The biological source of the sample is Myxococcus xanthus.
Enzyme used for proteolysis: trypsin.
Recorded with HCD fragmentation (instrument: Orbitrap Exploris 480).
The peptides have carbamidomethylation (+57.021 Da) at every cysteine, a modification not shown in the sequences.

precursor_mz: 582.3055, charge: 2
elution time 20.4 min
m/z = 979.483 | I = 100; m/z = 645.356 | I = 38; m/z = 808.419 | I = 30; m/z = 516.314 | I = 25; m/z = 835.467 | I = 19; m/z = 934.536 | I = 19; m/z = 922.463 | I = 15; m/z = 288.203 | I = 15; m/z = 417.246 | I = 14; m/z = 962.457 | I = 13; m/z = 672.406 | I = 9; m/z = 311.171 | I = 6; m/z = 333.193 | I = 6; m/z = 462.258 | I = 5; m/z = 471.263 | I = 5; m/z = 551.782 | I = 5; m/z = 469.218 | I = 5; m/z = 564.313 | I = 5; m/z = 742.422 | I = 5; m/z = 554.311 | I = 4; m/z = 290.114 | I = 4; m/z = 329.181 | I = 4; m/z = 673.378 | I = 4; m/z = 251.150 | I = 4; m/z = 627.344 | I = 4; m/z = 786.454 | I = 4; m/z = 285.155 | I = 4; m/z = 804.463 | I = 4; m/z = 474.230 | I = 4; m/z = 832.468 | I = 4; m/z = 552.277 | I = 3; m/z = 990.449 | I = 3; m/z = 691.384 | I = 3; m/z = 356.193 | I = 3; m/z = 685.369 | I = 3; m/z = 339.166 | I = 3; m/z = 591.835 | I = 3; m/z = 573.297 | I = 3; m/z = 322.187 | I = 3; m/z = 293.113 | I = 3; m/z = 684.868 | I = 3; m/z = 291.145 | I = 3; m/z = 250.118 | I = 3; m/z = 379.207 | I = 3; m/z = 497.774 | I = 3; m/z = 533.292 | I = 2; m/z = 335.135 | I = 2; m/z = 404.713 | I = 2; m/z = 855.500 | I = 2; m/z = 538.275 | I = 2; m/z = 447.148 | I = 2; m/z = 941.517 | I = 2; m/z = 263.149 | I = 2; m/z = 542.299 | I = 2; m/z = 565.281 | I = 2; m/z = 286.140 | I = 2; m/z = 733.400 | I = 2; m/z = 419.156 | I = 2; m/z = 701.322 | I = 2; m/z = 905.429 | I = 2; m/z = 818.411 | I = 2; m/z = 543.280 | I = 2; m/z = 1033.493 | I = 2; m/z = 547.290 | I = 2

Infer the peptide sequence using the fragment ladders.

Converting the precursor at m/z 582.3055 (2+) to neutral mass gives 1162.596 Da.

y series, read from the C-terminus, beginning at water plus a proton (19.018):
y2 288.203: +269.185 = a gap (could be L/I + R, in either order)
y3 417.246: +129.043 = E
y4 516.314: +99.068 = V
y5 645.356: +129.042 = E
y6 808.419: +163.063 = Y
y7 922.463: +114.044 = N
y8 979.483: +57.020 = G
Spacing between the final y ion and MH+: 184.12 = a gap (could be A + L/I, in either order)

These singly charged ions give only part of the sequence: (184.12 Da)GNYEVE(269.185 Da).

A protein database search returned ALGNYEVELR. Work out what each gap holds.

Gap 184.12 -> AL (184.121)
Gap 269.185 -> LR (269.185)
Calculated mass 1162.598 Da; observed 1162.596 Da.

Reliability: very strong, 99%
Peak labels: 285.155 = int. LGN; 288.203 = y2; 293.113 = int. YE; 335.135 = int. GNY; 339.166 = b4-NH3; 356.193 = b4; 404.713 = y6^2; 417.246 = y3; 516.314 = y4; 538.275 = y9-NH3^2; 573.297 = precursor-H2O^2; 627.344 = y5-H2O; 645.356 = y5; 808.419 = y6; 905.429 = y7-NH3; 922.463 = y7; 962.457 = y8-NH3; 979.483 = y8
Likely interfering peptide: TQVYGEVVLR (2+, m/z 582.32): 329.181 = b3; 672.406 = y6; 835.467 = y7; 934.536 = y8